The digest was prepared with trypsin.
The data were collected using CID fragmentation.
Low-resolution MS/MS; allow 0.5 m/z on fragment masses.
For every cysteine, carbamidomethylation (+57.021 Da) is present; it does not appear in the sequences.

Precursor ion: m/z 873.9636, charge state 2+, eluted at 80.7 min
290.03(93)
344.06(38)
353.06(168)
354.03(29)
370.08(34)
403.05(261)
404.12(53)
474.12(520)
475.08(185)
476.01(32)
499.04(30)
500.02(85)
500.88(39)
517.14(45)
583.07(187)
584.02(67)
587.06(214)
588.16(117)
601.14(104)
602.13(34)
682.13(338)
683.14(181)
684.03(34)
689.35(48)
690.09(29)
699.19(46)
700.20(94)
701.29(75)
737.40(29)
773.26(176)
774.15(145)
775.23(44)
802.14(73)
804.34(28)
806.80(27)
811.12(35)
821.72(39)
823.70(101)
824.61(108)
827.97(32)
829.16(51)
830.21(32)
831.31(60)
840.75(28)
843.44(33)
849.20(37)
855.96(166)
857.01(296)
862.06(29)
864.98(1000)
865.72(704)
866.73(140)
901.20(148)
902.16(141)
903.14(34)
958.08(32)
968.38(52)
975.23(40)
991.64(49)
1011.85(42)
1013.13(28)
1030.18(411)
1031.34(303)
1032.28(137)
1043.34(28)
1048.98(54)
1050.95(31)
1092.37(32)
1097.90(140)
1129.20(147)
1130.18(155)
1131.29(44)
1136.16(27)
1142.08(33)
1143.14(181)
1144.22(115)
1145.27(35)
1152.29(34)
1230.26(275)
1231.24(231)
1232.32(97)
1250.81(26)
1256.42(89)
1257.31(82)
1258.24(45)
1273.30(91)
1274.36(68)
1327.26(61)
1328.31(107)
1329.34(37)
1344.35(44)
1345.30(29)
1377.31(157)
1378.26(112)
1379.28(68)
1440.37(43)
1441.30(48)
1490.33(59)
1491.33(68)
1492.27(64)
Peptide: QQLFTVEQWLALDR
ID confidence: 0.99
Modifications: none; Calculated mass: 1745.9101 Da; Bonds covered: 10 of 13; Neutral mass: 1745.913 Da
Peak labels: y2 at 290.03 | b3-NH3 at 353.06 | b3-NH3 13C at 354.03 | b3 at 370.08 | y3 at 403.05 | y3 13C at 404.12 | y4 at 474.12 | y4 13C at 475.08 | b4-H2O at 499.04 | b4-NH3 at 500.02 | b4 at 517.14 | y5 at 587.06 | b5-NH3 at 601.14 | b5-NH3 13C at 602.13 | b6-H2O at 699.19 | b6-NH3 at 700.20 | y6 at 773.26 | b7-NH3 at 829.16 | b7-NH3 13C at 830.21 | precursor-H2O^2 at 864.98 | precursor-NH3^2 at 865.72 | y7 at 901.20 | y8 at 1030.18 | y8 13C at 1031.34 | y9 at 1129.20 | b9-NH3 at 1143.14 | b9-NH3 13C at 1144.22 | y10 at 1230.26 | y10 13C at 1231.24 | b10-NH3 at 1256.42 | b10-NH3 13C at 1257.31 | b10 at 1273.30 | b10 13C at 1274.36 | b11 at 1344.35 | b11 13C at 1345.30 | y11 at 1377.31 | y11 13C at 1378.26